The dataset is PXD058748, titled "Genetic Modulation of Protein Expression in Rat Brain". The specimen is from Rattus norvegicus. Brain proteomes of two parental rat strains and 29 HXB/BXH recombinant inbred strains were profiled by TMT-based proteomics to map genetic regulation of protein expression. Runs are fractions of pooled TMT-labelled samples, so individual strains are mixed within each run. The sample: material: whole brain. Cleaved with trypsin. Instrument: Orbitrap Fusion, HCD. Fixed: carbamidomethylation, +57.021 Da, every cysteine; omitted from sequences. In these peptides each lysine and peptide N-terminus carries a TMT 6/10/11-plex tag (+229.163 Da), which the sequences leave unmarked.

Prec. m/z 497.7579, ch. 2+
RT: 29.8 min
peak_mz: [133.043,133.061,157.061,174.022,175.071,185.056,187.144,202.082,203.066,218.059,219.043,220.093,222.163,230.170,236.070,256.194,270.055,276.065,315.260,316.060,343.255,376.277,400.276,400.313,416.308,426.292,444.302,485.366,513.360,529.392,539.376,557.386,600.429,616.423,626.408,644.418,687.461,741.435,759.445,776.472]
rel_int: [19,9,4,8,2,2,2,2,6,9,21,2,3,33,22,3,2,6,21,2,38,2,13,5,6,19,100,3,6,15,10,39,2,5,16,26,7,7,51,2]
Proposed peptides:
#1 ITISDCG (90%)
#2 LTISDCG (10%)
Mods: only the fixed ones | Monoisotopic mass: 993.5004 Da | Precursor mass error: +0.9 ppm | Explained intensity: 82%
Fragment ions under the best match: 236.070 (y(2)), 343.255 (b(1)), 444.302 (b(2)), 557.386 (b(3)), 644.418 (b(4)), 759.445 (b(5)), 218.059 (y(2)-18), 426.292 (b(2)-18), 539.376 (b(3)-18), 626.408 (b(4)-18), 741.435 (b(5)-18), 315.260 (a(1)), 416.308 (a(2)), 529.392 (a(3)), 616.423 (a(4)), 175.071 (internal SD-28), 185.056 (internal SD-18), 203.066 (internal SD), 276.065 (internal DC), 133.043 (imm. C(cam)), 230.170 (tag ion)